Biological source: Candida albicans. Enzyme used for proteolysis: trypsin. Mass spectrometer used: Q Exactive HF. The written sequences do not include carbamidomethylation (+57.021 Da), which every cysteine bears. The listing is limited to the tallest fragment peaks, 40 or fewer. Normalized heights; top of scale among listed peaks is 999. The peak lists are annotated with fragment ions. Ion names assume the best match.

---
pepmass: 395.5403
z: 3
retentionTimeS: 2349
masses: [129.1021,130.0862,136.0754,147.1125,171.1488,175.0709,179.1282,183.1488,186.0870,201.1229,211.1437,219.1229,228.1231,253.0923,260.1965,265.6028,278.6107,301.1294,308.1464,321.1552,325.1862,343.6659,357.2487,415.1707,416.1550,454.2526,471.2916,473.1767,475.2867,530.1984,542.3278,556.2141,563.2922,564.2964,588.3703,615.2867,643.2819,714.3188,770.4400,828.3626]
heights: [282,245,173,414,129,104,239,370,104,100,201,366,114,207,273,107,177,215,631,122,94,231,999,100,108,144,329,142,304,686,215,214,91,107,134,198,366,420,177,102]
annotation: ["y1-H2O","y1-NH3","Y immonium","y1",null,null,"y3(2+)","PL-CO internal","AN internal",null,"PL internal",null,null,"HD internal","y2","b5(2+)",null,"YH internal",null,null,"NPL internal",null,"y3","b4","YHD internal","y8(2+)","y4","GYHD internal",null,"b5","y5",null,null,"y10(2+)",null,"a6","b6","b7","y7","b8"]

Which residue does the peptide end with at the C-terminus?
Lysine, K.

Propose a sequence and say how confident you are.
GGYHDIANPLK, high

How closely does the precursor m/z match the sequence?
The computed m/z is 395.5401; the error is therefore +0.4 ppm.